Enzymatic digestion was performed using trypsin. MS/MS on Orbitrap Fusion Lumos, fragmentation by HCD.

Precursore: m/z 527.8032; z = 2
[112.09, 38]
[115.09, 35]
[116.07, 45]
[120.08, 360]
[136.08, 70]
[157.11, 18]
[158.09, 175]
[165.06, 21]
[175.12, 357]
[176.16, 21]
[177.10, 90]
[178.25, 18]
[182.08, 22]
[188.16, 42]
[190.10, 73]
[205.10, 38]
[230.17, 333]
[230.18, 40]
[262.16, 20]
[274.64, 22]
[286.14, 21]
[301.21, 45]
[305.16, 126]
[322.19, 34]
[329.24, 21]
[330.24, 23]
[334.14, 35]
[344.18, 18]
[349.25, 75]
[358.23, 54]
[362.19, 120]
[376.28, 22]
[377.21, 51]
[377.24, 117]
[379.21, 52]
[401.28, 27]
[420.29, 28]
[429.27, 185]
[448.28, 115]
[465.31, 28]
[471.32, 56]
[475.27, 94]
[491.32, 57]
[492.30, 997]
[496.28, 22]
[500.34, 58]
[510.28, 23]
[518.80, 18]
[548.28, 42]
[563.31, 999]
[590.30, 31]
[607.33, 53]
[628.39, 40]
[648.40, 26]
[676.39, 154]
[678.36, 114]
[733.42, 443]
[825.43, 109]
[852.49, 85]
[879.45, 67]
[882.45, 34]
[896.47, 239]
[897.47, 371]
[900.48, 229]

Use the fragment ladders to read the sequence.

Since the precursor at m/z 527.8032 has charge 2+, its neutral mass is 1053.592 Da.

y series, reading in from the C-terminus, initial value water plus a proton (19.018):
y1 175.12: +156.10 = R
y2 322.19: +147.07 = F
y3 379.21: +57.02 = G
y4 492.30: +113.09 = L/I
y5 607.33: +115.03 = D
y6 678.36: +71.03 = A
Interval from the last y ion to the full peptide (MH+): 376.24 = F with the terminal +229.16

b series, N-terminal end first, starting from the mass of a proton (1.007):
b1 377.24: +376.23 = F with the terminal +229.16
b2 448.28: +71.04 = A
b3 563.31: +115.03 = D
b4 676.39: +113.08 = L/I
b5 733.42: +57.03 = G
End of the b ladder to MH+ - H2O: 303.17 = a gap consistent with F + R

The peptide [+229.1629]-FADLGFR is the match, with a theoretical mass of 1053.581 Da. The ladders do not distinguish L from I.

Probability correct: 99%
What each peak is: 112.09 (Imm-R-17), 120.08 (Imm-F), 157.11 (y(1)-18), 158.09 (y(1)-17), 175.12 (y(1)), 177.10 (internal GF-28), 205.10 (internal GF), 230.17 (cleaved tag), 286.14 (internal DLG), 305.16 (y(2)-17), 322.19 (y(2)), 349.25 (a(1)), 362.19 (y(3)-17), 377.24 (b(1)), 379.21 (y(3)), 420.29 (a(2)), 448.28 (b(2)), 475.27 (y(4)-17), 492.30 (y(4)), 518.80 (precursor-18^2+), 563.31 (b(3)), 590.30 (y(5)-17), 607.33 (y(5)), 648.40 (a(4)), 676.39 (b(4)), 678.36 (y(6)), 733.42 (b(5))